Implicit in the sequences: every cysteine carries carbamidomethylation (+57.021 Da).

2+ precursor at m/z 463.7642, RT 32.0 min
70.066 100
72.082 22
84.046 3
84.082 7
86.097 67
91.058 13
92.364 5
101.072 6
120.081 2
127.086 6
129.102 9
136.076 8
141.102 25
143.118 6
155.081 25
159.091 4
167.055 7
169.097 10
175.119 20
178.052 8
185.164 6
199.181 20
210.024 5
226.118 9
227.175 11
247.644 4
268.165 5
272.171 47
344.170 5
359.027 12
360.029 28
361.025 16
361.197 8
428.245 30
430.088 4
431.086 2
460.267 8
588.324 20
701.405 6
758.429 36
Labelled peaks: y1 +R (175.12); y2 +W (361.20); y3 +V (460.27); y4 +Q (588.32); y5 +L (701.41); y6 +G (758.43); y7 2+ +P (428.25); b2 +AP (169.10); b3 +G (226.12); y2-NH3 (344.17); a2 (141.10); internal PG-CO (127.09); internal PG (155.08); internal PGL (268.17); imm(P) (70.07); imm(V) (72.08); imm(Q-NH3) (84.05); imm(L/I) (86.10); imm(Q) (101.07); imm(W) (159.09)
Possible peptides:
  APGLQVWR [99%]
PTMs: none | Elemental formula: C43H67N13O10 | Precursor mass error: +0.5 ppm | Share of listed intensity explained: 65% | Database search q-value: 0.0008 | Protein match: Gelsolin (LOC106584171, A0A1S3PAL0) | Location: 13-20 | Observed mass: 925.514 Da | Order not fixed by the main ion series: none

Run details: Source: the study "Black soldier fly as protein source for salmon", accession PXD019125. This one is from Salmo salar. Skin mucus soluble protein (20 µg in PBS, pH 8 with ammonium bicarbonate) digested with trypsin overnight; nanoLC (Ultimate 3000) coupled to Q Exactive LC-MS/MS; MaxQuant label-free (MaxLFQ) quantification against salmon proteome. Conditions of this sample: material: skin mucus; time: 7 weeks of feeding. Protein digestion was performed with trypsin. MS/MS on Q Exactive, fragmentation by HCD.